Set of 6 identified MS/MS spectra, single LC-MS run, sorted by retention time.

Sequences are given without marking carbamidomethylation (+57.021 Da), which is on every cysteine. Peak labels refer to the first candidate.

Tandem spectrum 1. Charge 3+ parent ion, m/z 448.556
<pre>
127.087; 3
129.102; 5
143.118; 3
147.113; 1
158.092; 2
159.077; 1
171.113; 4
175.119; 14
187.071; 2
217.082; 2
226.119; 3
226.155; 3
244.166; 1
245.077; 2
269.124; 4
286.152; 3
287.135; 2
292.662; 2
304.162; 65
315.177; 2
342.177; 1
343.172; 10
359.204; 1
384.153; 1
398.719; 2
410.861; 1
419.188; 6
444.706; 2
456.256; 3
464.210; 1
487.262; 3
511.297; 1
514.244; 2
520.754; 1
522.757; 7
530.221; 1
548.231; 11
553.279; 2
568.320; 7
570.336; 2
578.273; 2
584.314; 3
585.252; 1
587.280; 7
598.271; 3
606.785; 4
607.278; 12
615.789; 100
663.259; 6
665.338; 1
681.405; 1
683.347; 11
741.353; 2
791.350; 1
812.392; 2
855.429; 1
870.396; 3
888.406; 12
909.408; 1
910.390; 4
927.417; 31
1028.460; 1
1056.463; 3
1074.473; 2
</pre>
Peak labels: y10 2+ = 615.789; y2 = 304.162; y1 = 175.119; y7 = 888.406; y10-NH3 2+ = 607.278; y4 = 548.231; int GER = 343.172; y8 2+ = 522.757; y9 2+ = 587.280; y5 = 663.259; y3 = 419.188; y10-H2O 2+ = 606.785; b2 = 171.113; y2-H2O = 286.152; a2 = 143.118; int PK = 226.155; b4 = 456.256; y7-H2O = 870.396; y9-H2O 2+ = 578.273; y1-NH3 = 158.092; int GE = 187.071; y8-NH3 2+ = 514.244; b7 2+ = 398.719; y7 2+ = 444.706; y2-NH3 = 287.135; int DE-CO = 217.082; int DE = 245.077; y6 = 791.350; y10 3+ = 410.861; int PKDED = 585.252; y4-H2O = 530.221; b9 2+ = 520.754; int GE-CO = 159.077; int ERPK = 511.297; b6 = 681.405
ID: LGERPKDEDER
Match probability: 99%
Mods: none | Formula: C54H90N18O22 | Source protein: La-related protein 7 (LARP7, Q4G0J3) | Position in protein: 115-125 | Neutral mass: 1342.646 Da | Order not shown by the fragments: none

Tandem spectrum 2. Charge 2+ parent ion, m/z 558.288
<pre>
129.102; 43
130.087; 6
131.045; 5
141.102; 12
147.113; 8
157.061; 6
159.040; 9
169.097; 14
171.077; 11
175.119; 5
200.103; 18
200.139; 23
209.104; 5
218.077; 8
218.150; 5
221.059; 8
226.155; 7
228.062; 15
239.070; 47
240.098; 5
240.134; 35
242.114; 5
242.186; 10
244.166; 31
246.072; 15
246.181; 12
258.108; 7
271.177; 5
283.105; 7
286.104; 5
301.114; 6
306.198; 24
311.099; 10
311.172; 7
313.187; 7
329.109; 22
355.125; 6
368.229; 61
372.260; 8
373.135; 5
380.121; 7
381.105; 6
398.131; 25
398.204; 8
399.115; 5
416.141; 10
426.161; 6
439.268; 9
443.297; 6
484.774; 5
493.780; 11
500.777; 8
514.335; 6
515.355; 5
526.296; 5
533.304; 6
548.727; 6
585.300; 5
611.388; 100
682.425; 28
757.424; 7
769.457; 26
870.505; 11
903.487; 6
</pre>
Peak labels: y6 = 611.388; int PAAK = 368.229; y1-H2O = 129.102; int APA = 240.134; y2 = 244.166; y7 = 682.425; y8 = 769.457; y6 2+ = 306.198; b3-H2O = 329.109; b2 = 246.072; b2-H2O = 228.062; y9 = 870.505; b4-H2O = 416.141; b1 = 159.040; y1 = 147.113; a2 = 218.077; y3 = 372.260; int APAA = 311.172; y2-H2O = 226.155; y5 = 514.335; y4 = 443.297; y1-NH3 = 130.087; a1 = 131.045; int AAK = 271.177
ID: [Carbamyl]-N[Deamidated]STSAPAAKPK
Match probability: 99%
Mods: carbamylation on the N-terminus and deamidation on N1 | Formula: C46H78N14O18 | Source protein: Histone H1.0 (H1-0, P07305) | Position in protein: 4-14 | Neutral mass: 1114.561 Da | Order not shown by the fragments: none

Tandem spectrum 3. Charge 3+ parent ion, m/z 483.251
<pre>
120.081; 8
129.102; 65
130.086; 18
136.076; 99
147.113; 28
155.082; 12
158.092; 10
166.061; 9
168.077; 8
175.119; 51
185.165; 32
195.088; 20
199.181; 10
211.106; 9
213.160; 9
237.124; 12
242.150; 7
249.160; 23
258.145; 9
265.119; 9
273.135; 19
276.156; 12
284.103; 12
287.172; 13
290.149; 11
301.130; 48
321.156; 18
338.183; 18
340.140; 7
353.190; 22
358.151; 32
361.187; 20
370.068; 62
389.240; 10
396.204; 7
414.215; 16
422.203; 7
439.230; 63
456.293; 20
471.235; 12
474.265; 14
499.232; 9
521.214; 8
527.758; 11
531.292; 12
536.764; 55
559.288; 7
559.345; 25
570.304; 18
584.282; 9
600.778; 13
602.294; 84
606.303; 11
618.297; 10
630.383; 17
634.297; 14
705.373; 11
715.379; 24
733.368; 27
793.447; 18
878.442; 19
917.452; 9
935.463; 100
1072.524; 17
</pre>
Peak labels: y7 = 935.463; immonium Y = 136.076; y4 = 602.294; y3 = 439.230; y8 2+ = 536.764; y1 = 175.119; int YH = 301.130; int YHG = 358.151; a2 = 185.165; b6 = 733.368; y5 = 715.379; int HG = 195.088; y6 = 878.442; int YH-CO = 273.135; y2 = 338.183; y2-NH3 = 321.156; b5 = 570.304; y8 = 1072.524; int LYH = 414.215; int YT-CO = 237.124; int LYHG = 471.235; y8-H2O 2+ = 527.758; a6 = 705.373; y1-NH3 = 158.092; y9 2+ = 618.297; y7-H2O = 917.452; y4-H2O = 584.282; b2 = 213.160; int YT = 265.119; int YHGY = 521.214; y3-NH3 = 422.203
ID: VLYHGYIYTYR
Match probability: 99%
Mods: none | Formula: C71H98N16O17 | Source protein: SH2 domain-containing protein 1A (SH2D1A, O60880) | Position in protein: 45-55 | Neutral mass: 1446.731 Da | Order not shown by the fragments: V1-L2

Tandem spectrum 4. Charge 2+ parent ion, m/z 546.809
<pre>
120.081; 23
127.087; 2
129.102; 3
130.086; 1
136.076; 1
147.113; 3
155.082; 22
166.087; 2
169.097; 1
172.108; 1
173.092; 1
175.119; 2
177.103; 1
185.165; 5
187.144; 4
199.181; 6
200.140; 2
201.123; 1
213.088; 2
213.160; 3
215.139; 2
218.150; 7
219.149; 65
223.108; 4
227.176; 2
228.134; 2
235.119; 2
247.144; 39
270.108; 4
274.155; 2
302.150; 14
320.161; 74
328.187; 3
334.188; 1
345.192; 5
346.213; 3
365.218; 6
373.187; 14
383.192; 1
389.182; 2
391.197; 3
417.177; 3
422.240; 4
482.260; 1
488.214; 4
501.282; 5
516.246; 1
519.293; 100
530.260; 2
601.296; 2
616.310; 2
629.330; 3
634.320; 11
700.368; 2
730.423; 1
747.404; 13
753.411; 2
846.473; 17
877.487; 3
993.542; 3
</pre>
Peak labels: y5 = 519.293; a2 = 219.149; b2 = 247.144; immonium F = 120.081; int PG = 155.082; y8 = 846.473; int PGFA = 373.187; int PGF = 302.150; y7 = 747.404; y6 = 634.320; y2 = 218.150; y3 = 365.218; int VI-CO = 185.165; y4 = 422.240; int DPG = 270.108; y1 = 147.113; y9 = 993.542; int VID = 328.187; b3 = 346.213; y1-H2O = 129.102; int VI = 213.160; int DPGF = 417.177; int PG-CO = 127.087; y2-H2O = 200.140; y6-H2O = 616.310; int DP = 213.088; int IDPG = 383.192; y1-NH3 = 130.086; y2-NH3 = 201.123
ID: VFVIDPGFAK
Match probability: 99%
Mods: none | Formula: C54H81N11O13 | Source protein: ATP-dependent RNA helicase DHX15 (DHX15, O43143) | Position in protein: 434-443 | Neutral mass: 1091.603 Da | Order not shown by the fragments: none

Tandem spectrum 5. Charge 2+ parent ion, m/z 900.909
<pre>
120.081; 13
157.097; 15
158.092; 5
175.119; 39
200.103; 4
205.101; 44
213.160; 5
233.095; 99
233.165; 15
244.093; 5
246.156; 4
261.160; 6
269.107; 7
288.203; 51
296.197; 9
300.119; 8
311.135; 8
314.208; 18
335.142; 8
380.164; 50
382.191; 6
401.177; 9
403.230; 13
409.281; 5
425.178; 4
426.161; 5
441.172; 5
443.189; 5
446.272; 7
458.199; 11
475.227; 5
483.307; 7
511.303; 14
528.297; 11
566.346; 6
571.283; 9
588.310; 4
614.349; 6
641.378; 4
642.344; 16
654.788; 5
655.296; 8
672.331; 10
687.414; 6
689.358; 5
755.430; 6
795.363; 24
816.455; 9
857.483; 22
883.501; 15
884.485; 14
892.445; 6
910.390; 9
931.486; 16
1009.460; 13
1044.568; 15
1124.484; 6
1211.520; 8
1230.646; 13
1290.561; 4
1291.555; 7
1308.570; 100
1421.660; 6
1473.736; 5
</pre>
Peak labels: y11 = 1308.570; b2 = 233.095; y2 = 288.203; b3 = 380.164; a2 = 205.101; y1 = 175.119; y6 = 795.363; int FI-CO = 233.165; y8 = 1009.460; y3 = 403.230; immonium F = 120.081; y7 = 910.390; int PSD = 300.119; y10 = 1211.520; y11-NH3 = 1291.555; y9 = 1124.484; y12 = 1421.660; int FI = 261.160; y1-NH3 = 158.092; y11 2+ = 654.788; y11-H2O = 1290.561
ID: TMFIPSDVDNYDDIR
Match probability: 99%
Mods: none | Formula: C78H117N19O28S | Source protein: Echinoderm microtubule-associated protein-like 4 (EML4, Q9HC35) | Position in protein: 237-251 | Neutral mass: 1799.803 Da | Order not shown by the fragments: T1-M2, N10-D12

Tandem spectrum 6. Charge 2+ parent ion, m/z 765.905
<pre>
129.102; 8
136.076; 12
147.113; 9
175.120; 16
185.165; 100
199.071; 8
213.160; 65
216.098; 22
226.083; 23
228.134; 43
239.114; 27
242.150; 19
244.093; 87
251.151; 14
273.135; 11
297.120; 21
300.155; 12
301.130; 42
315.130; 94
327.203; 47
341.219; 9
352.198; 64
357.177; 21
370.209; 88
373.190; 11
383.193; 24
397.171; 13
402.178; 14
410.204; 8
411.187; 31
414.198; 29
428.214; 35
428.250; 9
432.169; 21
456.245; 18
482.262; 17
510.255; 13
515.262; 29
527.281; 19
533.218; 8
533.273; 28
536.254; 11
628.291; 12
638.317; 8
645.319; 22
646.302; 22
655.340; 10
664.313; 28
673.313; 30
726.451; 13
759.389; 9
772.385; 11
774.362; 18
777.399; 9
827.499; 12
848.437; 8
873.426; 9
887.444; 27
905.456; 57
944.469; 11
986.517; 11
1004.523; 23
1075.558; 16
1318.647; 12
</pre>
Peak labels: a2 = 185.165; int NEA = 315.130; y3 = 370.209; int NE = 244.093; b2 = 213.160; y3-H2O = 352.198; y8 = 905.456; b3 = 327.203; int LN = 228.134; int YH = 301.130; int LNEA = 428.214; y4-H2O = 515.262; int NEAV = 414.198; y5 = 664.313; y4 = 533.273; y8-H2O = 887.444; int HT = 239.114; int NE-H2O = 226.083; y9 = 1004.523; y5-H2O = 646.302; int NE-CO = 216.098; int LNE = 357.177; int MYH = 432.169; int NEA-H2O = 297.120; int GAL = 242.150; b5 = 527.281; b4 = 456.245; y10 = 1075.558; int YHT = 402.178; b5-NH3 = 510.255; y12 = 1318.647; immonium Y = 136.076; int EAV = 300.155; int YH-CO = 273.135; y9-H2O = 986.517; int GALM = 373.190; int VGAL = 341.219; y6 = 777.399; a4 = 428.250; y6-H2O = 759.389; y7 = 848.437; int MYHT = 533.218
ID: VLNEAVGALMYHTI
Match probability: 99%
Mods: none | Formula: C69H111N17O20S | Source protein: C-terminal-binding protein 1 (CTBP1, Q13363) | Position in protein: 66-79 | Neutral mass: 1529.795 Da | Order not shown by the fragments: V1-L2, H12-I14

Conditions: Taxon: Homo sapiens. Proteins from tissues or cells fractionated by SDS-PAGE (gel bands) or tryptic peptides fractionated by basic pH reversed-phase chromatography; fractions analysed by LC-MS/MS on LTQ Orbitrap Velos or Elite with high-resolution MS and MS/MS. Sample details: clinical group: histologically normal; time: adult; material: CD4+ T cells; extract: basic reversed-phase peptide fractionation; method: basic reversed-phase fractionation, LTQ Orbitrap Elite; fraction: 02. Dissociation method: HCD.